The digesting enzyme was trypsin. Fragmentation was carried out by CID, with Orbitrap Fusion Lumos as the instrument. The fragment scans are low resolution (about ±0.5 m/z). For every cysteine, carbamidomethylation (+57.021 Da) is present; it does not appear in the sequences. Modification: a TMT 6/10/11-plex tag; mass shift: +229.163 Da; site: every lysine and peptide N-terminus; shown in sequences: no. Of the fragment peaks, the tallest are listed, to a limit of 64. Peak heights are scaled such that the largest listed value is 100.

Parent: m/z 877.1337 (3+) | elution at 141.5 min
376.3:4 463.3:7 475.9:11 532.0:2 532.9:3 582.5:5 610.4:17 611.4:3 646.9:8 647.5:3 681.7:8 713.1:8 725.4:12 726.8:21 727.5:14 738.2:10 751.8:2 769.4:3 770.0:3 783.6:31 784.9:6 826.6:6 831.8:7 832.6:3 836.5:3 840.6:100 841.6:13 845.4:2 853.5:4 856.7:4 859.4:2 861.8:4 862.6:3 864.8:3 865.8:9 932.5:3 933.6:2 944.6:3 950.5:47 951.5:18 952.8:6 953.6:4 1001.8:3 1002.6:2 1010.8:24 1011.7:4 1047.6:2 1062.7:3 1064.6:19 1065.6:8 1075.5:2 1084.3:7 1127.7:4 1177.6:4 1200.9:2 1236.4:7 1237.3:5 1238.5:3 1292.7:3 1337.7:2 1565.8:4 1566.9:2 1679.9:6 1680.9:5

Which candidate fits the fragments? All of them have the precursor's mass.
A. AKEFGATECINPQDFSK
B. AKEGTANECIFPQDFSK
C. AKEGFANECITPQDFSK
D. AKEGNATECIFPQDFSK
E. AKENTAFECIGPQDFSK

A; AKEFGATECINPQDFSK. Compare the matched b and y ions: 26 for A, 13 for B, 18 for C, 14 for D and 15 for E.

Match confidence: 0.99
Interpreted peaks: b11++ at 840.6, y6 at 950.5, b10++ at 783.6, b14++ at 1010.8, b9++ at 726.8, y7 at 1064.6, y6 13C at 951.5, y3 at 610.4, y4 at 725.4, y6++ at 475.9, y7 13C at 1065.6, b8++ at 646.9, y2 at 463.3, b11 at 1679.9, b7++ at 582.5, b11 13C at 1680.9, b16++ at 1127.7, y1 at 376.3, y5 at 853.5, b10 at 1565.8, y8 at 1177.6, y6-H2O at 932.5, y3 13C at 611.4, y7++ at 532.9, b8 at 1292.7, y5-NH3 at 836.5, b6 at 1062.7, b10 13C at 1566.9, y9 at 1337.7, y7-NH3 at 1047.6, b6++ at 532.0